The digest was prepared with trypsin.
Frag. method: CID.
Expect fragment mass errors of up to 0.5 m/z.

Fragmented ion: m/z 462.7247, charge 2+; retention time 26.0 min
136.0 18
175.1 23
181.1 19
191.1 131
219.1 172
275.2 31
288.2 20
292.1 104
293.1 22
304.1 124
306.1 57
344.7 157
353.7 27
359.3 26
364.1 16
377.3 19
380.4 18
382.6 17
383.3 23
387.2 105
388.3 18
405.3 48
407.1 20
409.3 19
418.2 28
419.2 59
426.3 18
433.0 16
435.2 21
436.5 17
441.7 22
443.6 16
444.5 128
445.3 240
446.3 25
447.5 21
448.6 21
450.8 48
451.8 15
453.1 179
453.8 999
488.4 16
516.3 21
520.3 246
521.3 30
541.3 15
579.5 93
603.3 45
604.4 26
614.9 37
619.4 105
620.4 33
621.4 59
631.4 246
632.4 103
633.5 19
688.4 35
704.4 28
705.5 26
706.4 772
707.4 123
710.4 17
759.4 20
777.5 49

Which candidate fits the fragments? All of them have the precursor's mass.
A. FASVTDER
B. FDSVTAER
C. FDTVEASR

The answer is A. Tally of matched b and y ions: 12 for A, 5 for B and 3 for C.

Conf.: very strong
Matched peaks:
175.1  y1
191.1  a2
219.1  b2
288.2  b3-18
304.1  y2
306.1  b3
344.7  y6-18(2+)
353.7  y6(2+)
387.2  b4-18
388.3  b4-18+i
405.3  b4
419.2  y3
453.8  precursor-18(2+)
520.3  y4
521.3  y4+i
603.3  b6-18
619.4  y5
620.4  y5+i
621.4  b6
688.4  y6-18
706.4  y6
707.4  y6+i
777.5  y7